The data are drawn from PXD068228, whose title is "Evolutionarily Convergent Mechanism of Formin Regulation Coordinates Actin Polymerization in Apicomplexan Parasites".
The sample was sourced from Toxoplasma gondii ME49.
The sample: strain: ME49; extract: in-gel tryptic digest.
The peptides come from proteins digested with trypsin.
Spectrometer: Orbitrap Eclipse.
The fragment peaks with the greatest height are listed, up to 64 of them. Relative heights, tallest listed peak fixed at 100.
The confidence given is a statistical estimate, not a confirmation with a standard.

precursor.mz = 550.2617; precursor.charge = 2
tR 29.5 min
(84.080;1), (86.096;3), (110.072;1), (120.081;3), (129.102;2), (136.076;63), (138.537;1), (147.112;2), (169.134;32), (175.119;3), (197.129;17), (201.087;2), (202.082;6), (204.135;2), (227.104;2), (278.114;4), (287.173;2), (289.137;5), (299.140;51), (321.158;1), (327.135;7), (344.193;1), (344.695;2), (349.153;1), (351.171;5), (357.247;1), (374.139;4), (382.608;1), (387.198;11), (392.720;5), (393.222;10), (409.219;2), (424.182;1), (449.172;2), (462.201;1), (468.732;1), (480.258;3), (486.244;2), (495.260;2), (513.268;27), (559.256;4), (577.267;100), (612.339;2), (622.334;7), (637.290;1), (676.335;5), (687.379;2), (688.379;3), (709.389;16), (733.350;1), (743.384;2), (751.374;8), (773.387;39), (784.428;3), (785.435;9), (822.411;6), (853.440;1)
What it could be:
* YYPVPEM(ox)GK (very strong)
Mods: oxidation on M7 | Calculated monoisotopic mass: 1098.5056 Da | Matched intensity: 80% | Protein: acid phosphatase (GAP50, A0A125YT84) | Organism: Toxoplasma gondii | Measured neutral mass: 1098.509 Da | Order not shown by the fragments: P5-E6
Ion assignments: imm K-NH3 (84.080), y1-H2O (129.102), imm Y (136.076), y1 (147.112), internal PV-CO (169.134), internal PV (197.129), y2 (204.135), internal PE (227.104), y3-CH4SO (287.173), y5 2+ (289.137), a2 (299.140), b2 (327.135), y3 (351.171), internal PEM(ox) (374.139), y7 2+ (387.198), y4-H2O (462.201), y8 2+ (468.732), y5-CH4SO (513.268), y5-H2O (559.256), y5 (577.267), y6-CH4SO (612.339), y6 (676.335), y7-CH4SO (709.389), y7 (773.387)